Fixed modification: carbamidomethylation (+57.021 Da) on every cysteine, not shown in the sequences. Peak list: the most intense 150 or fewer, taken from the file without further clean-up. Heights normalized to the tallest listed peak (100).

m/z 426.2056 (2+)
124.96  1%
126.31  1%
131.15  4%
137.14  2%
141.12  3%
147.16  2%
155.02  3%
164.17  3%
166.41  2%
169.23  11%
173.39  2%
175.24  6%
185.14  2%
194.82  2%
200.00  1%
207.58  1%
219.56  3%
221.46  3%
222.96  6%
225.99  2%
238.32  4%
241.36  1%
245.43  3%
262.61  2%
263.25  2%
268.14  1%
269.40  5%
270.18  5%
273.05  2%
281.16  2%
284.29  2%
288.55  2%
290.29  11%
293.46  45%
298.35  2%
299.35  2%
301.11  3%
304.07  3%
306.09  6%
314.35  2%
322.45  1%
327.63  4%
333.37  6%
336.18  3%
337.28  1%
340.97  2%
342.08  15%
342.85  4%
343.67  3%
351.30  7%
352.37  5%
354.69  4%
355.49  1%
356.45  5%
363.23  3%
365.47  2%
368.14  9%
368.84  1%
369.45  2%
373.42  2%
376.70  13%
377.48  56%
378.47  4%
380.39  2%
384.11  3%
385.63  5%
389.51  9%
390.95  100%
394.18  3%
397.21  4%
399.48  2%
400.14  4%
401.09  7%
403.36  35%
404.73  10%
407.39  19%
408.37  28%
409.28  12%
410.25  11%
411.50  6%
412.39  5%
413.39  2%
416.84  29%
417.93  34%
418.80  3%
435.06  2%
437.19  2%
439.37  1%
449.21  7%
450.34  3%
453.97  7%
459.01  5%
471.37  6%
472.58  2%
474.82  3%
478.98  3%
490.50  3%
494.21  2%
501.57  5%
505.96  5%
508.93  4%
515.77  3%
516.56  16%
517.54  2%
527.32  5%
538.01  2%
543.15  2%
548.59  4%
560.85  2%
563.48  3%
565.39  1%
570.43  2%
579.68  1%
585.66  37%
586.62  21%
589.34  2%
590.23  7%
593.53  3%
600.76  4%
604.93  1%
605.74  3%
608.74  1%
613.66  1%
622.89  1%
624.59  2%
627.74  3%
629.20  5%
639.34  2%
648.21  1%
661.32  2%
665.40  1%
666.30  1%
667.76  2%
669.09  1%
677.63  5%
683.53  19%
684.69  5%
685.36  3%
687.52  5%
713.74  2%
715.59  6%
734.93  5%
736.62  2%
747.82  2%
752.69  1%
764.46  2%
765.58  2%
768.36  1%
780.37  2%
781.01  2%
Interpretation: APS[+79.9663]LLDR
Match probability: 50%
Could also be: APS[+79.9663]IIDR [50%]
Precursor neutral mass: 850.397 Da
Annotated peaks, assuming the first:
175.24  y1
290.29  y2
403.36  y3
516.56  y4
683.53  y5
390.95  y6^2+
169.23  b2
336.18  b3
449.21  b4
585.66  y5-98
293.46  y5-98^2+
238.32  b3-98
351.30  b4-98
342.08  y6-98^2+ or y5^2+
377.48  precursor-98^2+
450.34  b4 iso1
517.54  y4 iso1
684.69  y5 iso1

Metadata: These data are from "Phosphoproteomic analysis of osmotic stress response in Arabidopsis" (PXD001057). The biological source of the sample is Arabidopsis thaliana. Recorded for this sample: strain: Columbia-0; genotype: wild type; time: 10 d growth, 5 min treatment; medium: modified Murashige and Skoog liquid medium with 1% sucrose; extract: soluble fraction, phosphopeptides enriched by TiO2; fraction: SCX fraction 5. Instrument | LTQ Orbitrap. Expect fragment mass errors of up to 0.5 m/z.